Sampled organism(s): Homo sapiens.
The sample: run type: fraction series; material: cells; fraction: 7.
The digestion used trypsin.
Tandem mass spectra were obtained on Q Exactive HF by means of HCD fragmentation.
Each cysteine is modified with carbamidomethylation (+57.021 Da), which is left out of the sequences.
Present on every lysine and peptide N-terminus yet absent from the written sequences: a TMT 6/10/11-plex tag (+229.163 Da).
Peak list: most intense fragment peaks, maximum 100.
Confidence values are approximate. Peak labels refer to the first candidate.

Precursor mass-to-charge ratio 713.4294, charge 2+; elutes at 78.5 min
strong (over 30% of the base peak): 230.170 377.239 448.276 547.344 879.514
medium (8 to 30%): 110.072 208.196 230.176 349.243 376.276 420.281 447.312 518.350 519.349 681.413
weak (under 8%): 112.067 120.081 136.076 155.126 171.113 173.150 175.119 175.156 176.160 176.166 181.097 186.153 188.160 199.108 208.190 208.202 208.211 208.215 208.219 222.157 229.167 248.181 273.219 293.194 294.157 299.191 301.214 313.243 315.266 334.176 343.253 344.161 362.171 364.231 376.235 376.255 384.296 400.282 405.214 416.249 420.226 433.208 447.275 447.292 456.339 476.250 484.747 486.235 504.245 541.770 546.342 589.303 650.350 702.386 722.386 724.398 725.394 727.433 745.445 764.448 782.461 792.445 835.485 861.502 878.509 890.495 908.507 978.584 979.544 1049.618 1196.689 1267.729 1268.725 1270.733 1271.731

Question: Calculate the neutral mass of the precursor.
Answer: The calculation (m/z − 1.00728) × 2 returns 1424.844 Da.

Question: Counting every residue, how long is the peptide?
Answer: A total of 9 residues.

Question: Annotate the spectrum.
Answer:
  376.276 y1
  447.312 y2
  518.350 y3
  681.413 y4
  782.461 y5
  879.514 y6
  978.584 y7
  1049.618 y8
  377.239 b1
  448.276 b2
  547.344 b3
  745.445 b5
  908.507 b6
  979.544 b7
  764.448 y5-H2O
  861.502 y6-H2O
  727.433 b5-H2O
  890.495 b6-H2O
  349.243 a1
  420.281 a2
  519.349 a3
  171.113 int(AV)
  181.097 int(PT-H2O)
  199.108 int(PT)
  344.161 int(PTY-H2O)
  362.171 int(PTY)
  433.208 int(PTYA)
  504.245 int(PTYAA)
  120.081 F immonium
  136.076 Y immonium
  230.170 whole tag

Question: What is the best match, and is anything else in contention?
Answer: FAVPTYAAK
Conf.: almost certain

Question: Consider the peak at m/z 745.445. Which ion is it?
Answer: mz=745.445; ion=b5; description=the first 5 residues (FAVPT), charge 1+

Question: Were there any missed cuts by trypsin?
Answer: The peptide contains none.